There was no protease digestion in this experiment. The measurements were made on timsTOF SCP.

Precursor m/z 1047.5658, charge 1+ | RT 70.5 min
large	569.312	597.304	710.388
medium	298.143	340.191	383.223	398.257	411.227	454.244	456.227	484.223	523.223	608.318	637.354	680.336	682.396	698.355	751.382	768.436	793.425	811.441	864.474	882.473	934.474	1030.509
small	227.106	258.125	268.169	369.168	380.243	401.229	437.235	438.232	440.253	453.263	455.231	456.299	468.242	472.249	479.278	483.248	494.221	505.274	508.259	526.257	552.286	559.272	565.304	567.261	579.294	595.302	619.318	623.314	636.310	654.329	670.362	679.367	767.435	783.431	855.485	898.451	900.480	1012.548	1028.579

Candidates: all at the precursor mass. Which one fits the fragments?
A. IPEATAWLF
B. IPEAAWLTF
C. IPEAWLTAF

IPEAWLTAF (C). Number of matched b and y ions: 5 for A, 5 for B and 8 for C.

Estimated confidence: high
Peak labels: 637.354 [y5+], 934.474 [y8+], 340.191 [b3+], 411.227 [b4+], 597.304 [b5+], 710.388 [b6+], 811.441 [b7+], 882.473 [b8+], 619.318 [y5-H2O+], 579.294 [b5-H2O+], 793.425 [b7-H2O+], 864.474 [b8-H2O+], 569.312 [a5+], 682.396 [a6+], 1030.509 [prec-NH3+], 298.143 [internal-PEA], 484.223 [internal-PEAW], 698.355 [internal-PEAWLT]